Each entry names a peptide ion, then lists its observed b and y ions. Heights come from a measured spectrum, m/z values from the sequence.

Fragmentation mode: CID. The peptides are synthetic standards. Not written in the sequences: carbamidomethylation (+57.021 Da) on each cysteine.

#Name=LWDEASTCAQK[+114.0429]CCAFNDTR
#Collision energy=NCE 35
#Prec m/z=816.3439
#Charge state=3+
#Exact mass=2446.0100
m/z rel_int Ion
276.167 6 y2
300.171 7 b2
391.194 2 y3
415.198 4 b3
442.190 1 y7^2
505.237 4 y4
522.205 2 y8^2
544.240 3 b4
615.277 5 b5
643.274 11 y9^2
652.305 8 y5
702.309 3 b6
707.304 5 y10^2
723.342 9 y6
742.822 5 y11^2
782.830 6 b12^2
803.357 2 b7
822.837 1 y12^2
862.845 2 b13^2
873.361 8 y13^2
883.373 5 y7
898.363 2 b14^2
916.877 17 y14^2
952.396 16 y15^2
963.388 2 b8
971.898 2 b15^2
1016.917 9 y16^2
1034.425 2 b9
1043.403 8 y8
1074.431 100 y17^2
1086.433 10 b17^2
1136.956 1 b18^2
1162.483 2 b10
1167.470 6 y18^2
1285.541 1 y9
1404.621 1 b11

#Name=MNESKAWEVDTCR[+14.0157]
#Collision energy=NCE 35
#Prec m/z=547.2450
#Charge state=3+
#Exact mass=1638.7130
m/z rel_int Ion
189.135 3 y1
246.091 13 b2
283.124 2 y4^2
331.152 3 b6^2
332.658 12 y5^2
349.165 7 y2
375.133 8 b3
397.179 4 y6^2
424.192 7 b7^2
450.213 18 y3
462.165 14 b4
488.713 21 b8^2
490.219 8 y7^2
525.737 36 y8^2
538.247 87 b9^2
565.240 48 y4
590.260 7 b5
595.761 6 b10^2
633.301 32 y10^2
646.285 5 b11^2
661.297 5 b6
664.308 32 y5
697.822 57 y11^2
726.300 2 b12^2
754.844 100 y12^2
793.351 11 y6
847.377 7 b7
976.419 9 b8
1075.488 1 b9

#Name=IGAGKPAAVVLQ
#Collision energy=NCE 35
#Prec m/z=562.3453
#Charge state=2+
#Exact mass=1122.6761
m/z rel_int Ion
242.150 3 b3
260.160 41 y2
299.171 1 b4
359.229 22 y3
383.235 4 b9^2
427.266 15 b5
432.769 57 b10^2
441.774 1 y9^2
458.297 9 y4
477.293 6 y10^2
489.311 48 b11^2
505.803 5 y11^2
524.319 3 b6
529.334 5 y5
595.356 6 b7
600.372 1 y6
666.393 12 b8
697.424 22 y7
765.462 65 b9
825.519 2 y8
864.530 100 b10
882.541 4 y9
953.578 2 y10
977.614 100 b11
1010.599 2 y11

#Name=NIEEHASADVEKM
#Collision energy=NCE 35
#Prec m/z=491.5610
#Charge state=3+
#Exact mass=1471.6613
m/z rel_int Ion
228.134 15 b2
253.636 1 y4^2
278.153 2 y2
311.149 2 y5^2
357.177 2 b3
391.177 2 b7^2
407.196 7 y3
425.702 2 y8^2
426.696 3 b8^2
506.264 5 y4
533.744 1 b10^2
558.753 7 y10^2
598.265 2 b11^2
621.291 7 y5
623.278 100 b5
662.312 5 b12^2
679.816 6 y12^2
692.328 3 y6
779.360 2 y7
850.398 1 y8